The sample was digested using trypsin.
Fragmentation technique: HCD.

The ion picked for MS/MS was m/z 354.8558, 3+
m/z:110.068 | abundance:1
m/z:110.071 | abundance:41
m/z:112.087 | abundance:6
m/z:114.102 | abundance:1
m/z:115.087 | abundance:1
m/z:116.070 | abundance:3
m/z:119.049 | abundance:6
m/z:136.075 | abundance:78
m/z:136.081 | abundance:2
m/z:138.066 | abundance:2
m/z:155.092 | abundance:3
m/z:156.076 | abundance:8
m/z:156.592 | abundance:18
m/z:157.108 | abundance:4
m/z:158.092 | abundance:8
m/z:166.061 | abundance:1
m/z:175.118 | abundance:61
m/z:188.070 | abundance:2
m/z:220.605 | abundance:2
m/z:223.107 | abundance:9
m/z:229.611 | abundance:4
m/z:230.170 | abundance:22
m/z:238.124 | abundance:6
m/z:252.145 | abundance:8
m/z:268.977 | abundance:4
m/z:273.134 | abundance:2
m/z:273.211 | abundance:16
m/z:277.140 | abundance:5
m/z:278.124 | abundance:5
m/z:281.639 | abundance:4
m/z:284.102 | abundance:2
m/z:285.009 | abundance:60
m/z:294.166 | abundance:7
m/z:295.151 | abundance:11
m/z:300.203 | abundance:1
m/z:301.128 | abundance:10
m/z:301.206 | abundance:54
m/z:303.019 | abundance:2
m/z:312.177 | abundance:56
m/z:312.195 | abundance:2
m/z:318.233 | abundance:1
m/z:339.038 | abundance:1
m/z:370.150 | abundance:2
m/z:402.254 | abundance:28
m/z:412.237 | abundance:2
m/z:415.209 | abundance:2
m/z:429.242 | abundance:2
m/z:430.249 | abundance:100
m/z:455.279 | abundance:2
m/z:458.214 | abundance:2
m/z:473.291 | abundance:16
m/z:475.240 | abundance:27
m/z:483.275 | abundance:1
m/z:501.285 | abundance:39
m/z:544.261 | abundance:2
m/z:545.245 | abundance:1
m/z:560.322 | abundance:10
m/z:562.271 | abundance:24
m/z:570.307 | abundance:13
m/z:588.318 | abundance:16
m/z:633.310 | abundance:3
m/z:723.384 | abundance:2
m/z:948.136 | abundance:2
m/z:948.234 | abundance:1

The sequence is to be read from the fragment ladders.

The precursor sits at m/z 354.8558 with charge 3+, so the neutral mass is 1061.546 Da.

y ladder from the C-terminus, baseline water + proton = 19.018:
y1 175.118: +156.100 = R
y2 312.177: +137.059 = H
y3 475.240: +163.063 = Y
y4 562.271: +87.031 = S
y5 633.310: +71.039 = A
Last y ion to whole peptide (MH+): 429.24 = a gap that may be A + E, after taking off the terminal +229.16 (this step gives no order)

b-ion series, N-terminus onward, starting at 1.007 (a proton):
b1 301.206: +300.199 = A with the terminal +229.16
b2 430.249: +129.043 = E
b3 501.285: +71.036 = A
b4 588.318: +87.033 = S
Subtracting water and the last b ion from MH+: 456.22 = a stretch that the mass alone does not identify

The matching peptide is [+229.1629]-AEASYHR; 1061.546 Da is its calculated mass.

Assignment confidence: 0.99
Assigned peaks:
- 430.249: b2
- 136.075: imm(Y)
- 175.118: y1
- 312.177: y2
- 301.206: b1
- 110.071: imm(H)
- 501.285: b3
- 402.254: a2
- 475.240: y3
- 562.271: y4
- 230.170: tag ion
- 156.592: y2^2
- 273.211: a1
- 473.291: a3
- 588.318: b4
- 570.307: b4-H2O
- 295.151: y2-NH3
- 560.322: a4
- 301.128: internal-YH
- 158.092: y1-NH3
- 294.166: y2-H2O
- 238.124: y3^2
- 112.087: imm(R-NH3)
- 229.611: y3-NH3^2
- 281.639: y4^2
- 157.108: y1-H2O
- 633.310: y5
- 544.261: y4-H2O
- 412.237: b2-H2O
- 273.134: internal-YH-CO
- 458.214: y3-NH3
- 483.275: b3-H2O
- 545.245: y4-NH3